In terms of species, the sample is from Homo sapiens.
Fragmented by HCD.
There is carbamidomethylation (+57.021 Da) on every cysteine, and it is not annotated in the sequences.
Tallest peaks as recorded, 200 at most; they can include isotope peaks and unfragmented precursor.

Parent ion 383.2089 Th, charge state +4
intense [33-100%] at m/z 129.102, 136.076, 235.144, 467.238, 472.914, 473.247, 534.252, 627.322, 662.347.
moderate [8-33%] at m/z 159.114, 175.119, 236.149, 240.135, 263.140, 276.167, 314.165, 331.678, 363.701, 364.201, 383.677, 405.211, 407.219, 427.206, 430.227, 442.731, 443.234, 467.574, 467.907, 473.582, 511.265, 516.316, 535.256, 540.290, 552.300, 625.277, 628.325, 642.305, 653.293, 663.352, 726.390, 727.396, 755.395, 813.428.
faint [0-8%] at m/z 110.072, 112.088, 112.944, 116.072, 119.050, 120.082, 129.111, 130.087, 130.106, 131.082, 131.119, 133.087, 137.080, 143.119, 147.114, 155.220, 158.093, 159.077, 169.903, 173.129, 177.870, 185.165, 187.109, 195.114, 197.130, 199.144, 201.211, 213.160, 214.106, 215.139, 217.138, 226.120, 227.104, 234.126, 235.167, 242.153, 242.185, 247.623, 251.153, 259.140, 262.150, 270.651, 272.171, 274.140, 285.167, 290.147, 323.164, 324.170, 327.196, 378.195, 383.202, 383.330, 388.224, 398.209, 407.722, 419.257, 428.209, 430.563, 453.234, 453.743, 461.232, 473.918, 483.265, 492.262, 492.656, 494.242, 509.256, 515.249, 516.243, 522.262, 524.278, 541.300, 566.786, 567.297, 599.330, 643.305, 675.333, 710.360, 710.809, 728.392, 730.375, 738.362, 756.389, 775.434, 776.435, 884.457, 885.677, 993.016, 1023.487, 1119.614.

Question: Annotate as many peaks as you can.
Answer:
  175.119 y1+ +R
  276.167 y2+ +T
  405.211 y3+ +E
  534.252 y4+ +E
  662.347 y5+ +K
  331.678 y5++
  775.434 y6+ +L
  388.224 y6++
  453.743 y7++ +M
  566.786 y9++ +PE
  430.227 y10+++ +R
  472.914 y11+++ +Q
  242.153 b2+ +LQ
  755.395 b6+
  378.195 b6++
  158.093 y1-NH3+
  259.140 y2-NH3+
  516.243 y4-H2O+
  323.164 y5-NH3++
  509.256 y8-H2O++
  738.362 b6-NH3+
  727.396 a6+
  383.202 int. RPE
  511.265 int. QRPE
  112.088 immonium R-NH3
  430.563 y10+++ isotope
  473.247 y11+++ isotope
  473.582 y11+++ 2nd isotope
  473.918 y11+++ 3rd isotope
  535.256 y4+ isotope
  663.352 y5+ isotope

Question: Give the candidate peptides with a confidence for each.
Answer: LQRPEMLKEETR
Reliability: almost certain, 99%

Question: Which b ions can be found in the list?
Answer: b2 and b6.